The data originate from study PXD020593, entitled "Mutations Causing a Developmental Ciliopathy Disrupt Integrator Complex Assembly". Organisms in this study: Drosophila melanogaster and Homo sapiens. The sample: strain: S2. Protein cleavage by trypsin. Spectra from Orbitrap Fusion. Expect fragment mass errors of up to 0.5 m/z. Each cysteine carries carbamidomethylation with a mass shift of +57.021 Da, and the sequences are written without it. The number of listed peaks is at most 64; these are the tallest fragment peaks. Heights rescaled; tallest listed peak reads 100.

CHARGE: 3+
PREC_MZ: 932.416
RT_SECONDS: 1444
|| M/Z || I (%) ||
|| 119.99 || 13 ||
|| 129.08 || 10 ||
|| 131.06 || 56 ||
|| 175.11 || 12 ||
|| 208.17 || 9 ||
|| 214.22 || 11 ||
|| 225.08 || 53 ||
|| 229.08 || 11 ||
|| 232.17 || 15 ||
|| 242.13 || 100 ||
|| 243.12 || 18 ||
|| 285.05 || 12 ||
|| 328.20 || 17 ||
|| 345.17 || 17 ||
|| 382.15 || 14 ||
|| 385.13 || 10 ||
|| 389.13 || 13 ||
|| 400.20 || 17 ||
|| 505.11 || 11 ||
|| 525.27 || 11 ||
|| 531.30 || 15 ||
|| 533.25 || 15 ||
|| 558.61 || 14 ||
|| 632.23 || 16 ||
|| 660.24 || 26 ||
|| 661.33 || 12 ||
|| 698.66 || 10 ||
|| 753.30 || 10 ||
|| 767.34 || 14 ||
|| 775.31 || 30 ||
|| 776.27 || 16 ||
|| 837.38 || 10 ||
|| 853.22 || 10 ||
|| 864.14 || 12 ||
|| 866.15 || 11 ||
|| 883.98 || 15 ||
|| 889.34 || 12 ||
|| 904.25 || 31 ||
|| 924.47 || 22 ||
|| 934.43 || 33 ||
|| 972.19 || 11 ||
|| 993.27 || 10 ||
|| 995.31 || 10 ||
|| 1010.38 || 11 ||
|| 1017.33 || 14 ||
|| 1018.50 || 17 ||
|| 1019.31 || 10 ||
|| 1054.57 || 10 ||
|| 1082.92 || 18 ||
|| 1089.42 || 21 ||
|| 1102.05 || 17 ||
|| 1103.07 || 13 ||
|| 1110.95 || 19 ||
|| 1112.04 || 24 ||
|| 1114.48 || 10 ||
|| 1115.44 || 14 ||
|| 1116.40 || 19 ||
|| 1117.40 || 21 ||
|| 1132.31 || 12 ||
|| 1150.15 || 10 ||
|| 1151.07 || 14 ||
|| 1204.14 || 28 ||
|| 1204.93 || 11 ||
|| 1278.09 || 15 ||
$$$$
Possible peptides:
1. LQFGEGGANTHTFTSDDLEDEGEIGR - secure, 99%
Mods: none; Elemental formula: C117H175N33O47; Calculated monoisotopic mass: 2794.2318 Da; Taxon: Drosophila melanogaster; Order taken from the database: L1-Q2, G4-E5, G7-A8, N9-D16, G22-E23
Peak labels: 175.11: y1, 232.17: y2, 345.17: y3, 531.30: y5, 660.24: y6, 775.31: y7, 904.25: y8, 1017.33: y9, 1132.31: y10, 1018.50: y18++, 1082.92: y20++, 1110.95: y21++, 1204.14: y23++, 242.13: b2, 389.13: b3, 632.23: b6, 1114.48: y10-H2O, 1115.44: y10-NH3, 1102.05: y21-H2O++, 225.08: b2-NH3, 119.99: imm(F), 661.33: y6 M+1, 776.27: y7 M+1